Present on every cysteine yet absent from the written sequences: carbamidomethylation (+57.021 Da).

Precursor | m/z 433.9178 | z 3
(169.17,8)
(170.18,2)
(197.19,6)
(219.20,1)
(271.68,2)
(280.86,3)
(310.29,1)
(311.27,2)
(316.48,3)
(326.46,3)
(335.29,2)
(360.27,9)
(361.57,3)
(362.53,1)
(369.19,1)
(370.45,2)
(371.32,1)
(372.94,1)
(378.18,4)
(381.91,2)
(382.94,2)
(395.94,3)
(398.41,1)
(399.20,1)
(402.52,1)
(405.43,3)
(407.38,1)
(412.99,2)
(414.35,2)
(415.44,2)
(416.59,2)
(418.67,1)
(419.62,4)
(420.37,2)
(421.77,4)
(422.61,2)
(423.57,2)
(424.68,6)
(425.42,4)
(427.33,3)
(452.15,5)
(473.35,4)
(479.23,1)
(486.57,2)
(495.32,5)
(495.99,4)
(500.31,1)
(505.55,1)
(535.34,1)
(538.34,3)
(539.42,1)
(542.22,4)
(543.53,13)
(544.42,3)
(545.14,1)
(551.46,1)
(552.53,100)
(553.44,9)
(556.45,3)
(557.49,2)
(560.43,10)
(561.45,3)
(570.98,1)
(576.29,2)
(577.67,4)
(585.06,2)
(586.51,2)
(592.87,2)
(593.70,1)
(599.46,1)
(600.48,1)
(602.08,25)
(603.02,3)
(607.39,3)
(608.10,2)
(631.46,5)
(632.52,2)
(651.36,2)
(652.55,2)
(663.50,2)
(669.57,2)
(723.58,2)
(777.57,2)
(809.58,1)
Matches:
- PVNSGTLASLGRK (confidence 0.99)
Molecular formula: C55H98N18O18 | Calculated mass: 1298.7306 Da | Matched intensity: 57% | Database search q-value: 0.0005 | Observed mass: 1298.732 Da
Fragment ions: 360.27: y3; 473.35: y4; 560.43: y5; 631.46: y6; 316.48: y6²⁺; 495.32: y10²⁺; 552.53: y11²⁺; 602.08: y12²⁺; 197.19: b2; 556.45: b6; 538.34: b6-H2O; 169.17: a2; 543.53: y11-H2O²⁺ or y5-NH3; 539.42: b6-H2O 13C; 561.45: y5 13C; 632.52: y6 13C

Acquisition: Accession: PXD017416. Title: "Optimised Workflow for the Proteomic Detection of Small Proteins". The specimen is from Bacillus subtilis subsp. subtilis str. 168. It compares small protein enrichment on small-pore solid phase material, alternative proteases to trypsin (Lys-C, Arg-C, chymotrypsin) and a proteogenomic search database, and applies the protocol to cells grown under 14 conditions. Proteins were digested with trypsin. The technique used to fragment the peptides was CID. Fragment tolerance: 0.5 m/z.